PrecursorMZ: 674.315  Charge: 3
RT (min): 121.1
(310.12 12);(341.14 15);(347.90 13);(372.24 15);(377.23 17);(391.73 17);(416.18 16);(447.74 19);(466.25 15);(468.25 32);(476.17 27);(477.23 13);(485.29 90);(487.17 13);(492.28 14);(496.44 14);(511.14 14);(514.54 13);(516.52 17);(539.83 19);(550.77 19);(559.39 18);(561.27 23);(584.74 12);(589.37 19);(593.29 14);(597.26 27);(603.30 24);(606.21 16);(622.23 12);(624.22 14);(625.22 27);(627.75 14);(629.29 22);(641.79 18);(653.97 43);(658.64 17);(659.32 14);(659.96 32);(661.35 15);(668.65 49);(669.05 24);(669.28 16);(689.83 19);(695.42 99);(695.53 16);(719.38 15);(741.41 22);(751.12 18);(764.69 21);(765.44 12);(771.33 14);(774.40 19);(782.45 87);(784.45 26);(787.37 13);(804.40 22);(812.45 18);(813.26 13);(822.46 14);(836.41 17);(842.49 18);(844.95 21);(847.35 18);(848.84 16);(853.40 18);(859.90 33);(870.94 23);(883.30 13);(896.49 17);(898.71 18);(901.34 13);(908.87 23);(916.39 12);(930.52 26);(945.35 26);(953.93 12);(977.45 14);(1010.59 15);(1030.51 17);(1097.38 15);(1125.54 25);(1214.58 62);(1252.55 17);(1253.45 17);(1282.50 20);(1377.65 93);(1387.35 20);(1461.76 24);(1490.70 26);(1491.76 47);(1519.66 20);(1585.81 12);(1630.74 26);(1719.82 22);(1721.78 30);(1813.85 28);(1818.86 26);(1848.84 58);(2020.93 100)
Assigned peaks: none
Peptide call: no peptide assigned
Observed mass: 2019.923 Da

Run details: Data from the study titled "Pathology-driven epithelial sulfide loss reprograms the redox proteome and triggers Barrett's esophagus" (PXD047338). The sample is from Homo sapiens. Biopsies lysed in HEN buffer with NBF-Cl; persulfidated proteins enriched (dimedone-based switch) or total proteome after methanol/chloroform precipitation; trypsin digestion, HLB desalting; nanoLC C18 gradient, timsTOF Pro 2 PASEF DDA; PEAKS Online. The sample: material: esophageal biopsy. Enzymatic digestion was performed using trypsin. Instrument: timsTOF Pro 2.